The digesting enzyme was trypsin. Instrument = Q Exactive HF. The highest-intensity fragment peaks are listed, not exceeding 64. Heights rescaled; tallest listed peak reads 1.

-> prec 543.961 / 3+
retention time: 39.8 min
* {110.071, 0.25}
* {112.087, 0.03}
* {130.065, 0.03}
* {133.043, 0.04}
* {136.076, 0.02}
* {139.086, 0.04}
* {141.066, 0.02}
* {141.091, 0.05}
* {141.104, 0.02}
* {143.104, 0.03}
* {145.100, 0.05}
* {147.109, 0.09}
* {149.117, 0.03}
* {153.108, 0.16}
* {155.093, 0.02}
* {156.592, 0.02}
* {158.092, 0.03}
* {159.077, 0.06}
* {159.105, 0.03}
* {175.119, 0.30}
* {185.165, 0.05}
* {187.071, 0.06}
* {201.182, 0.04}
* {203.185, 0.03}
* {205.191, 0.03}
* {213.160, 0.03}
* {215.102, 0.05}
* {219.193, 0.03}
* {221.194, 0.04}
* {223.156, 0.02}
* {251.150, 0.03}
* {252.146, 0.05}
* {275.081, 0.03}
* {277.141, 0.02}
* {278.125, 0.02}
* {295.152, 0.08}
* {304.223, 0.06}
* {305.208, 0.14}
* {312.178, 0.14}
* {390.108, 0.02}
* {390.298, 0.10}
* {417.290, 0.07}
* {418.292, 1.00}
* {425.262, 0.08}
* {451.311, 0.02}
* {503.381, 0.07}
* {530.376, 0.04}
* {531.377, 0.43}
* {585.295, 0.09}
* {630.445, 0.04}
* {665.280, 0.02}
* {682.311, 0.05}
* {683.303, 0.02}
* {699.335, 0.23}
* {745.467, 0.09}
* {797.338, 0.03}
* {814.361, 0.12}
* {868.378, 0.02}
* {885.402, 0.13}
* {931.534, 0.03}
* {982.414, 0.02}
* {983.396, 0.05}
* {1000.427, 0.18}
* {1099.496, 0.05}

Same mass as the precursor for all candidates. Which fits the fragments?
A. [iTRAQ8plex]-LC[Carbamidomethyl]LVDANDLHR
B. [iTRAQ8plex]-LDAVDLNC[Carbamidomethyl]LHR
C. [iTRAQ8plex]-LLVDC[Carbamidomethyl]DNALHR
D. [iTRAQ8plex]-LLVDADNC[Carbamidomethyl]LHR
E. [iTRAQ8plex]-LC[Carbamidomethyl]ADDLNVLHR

D, sequence [iTRAQ8plex]-LLVDADNC[Carbamidomethyl]LHR. Series b and y, matched ions: 5 for A, 8 for B, 11 for C, 15 for D and 5 for E.

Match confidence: very high
Ion assignments: 110.071 is imm. H | 112.087 is imm. R-NH3 | 133.043 is imm. C(cam) | 156.592 is y2++ | 158.092 is y1-NH3 | 159.077 is int(DA-CO) | 175.119 is y1 | 185.165 is int(LV-CO) | 187.071 is int(DA) | 213.160 is int(LV) | 215.102 is int(VD) | 223.156 is int(LH-CO) | 251.150 is int(LH) | 275.081 is int(NC[Carbamidomethyl]) | 295.152 is y2-NH3 | 312.178 is y2 | 390.108 is int(DNC[Carbamidomethyl]) | 390.298 is a1 | 418.292 is b1 | 425.262 is y3 | 503.381 is a2 | 531.377 is b2 | 585.295 is y4 | 630.445 is b3 | 682.311 is y5-NH3 | 699.335 is y5 | 745.467 is b4 | 797.338 is y6-NH3 | 814.361 is y6 | 868.378 is y7-NH3 | 885.402 is y7 | 931.534 is b6 | 982.414 is y8-H2O | 983.396 is y8-NH3 | 1000.427 is y8 | 1099.496 is y9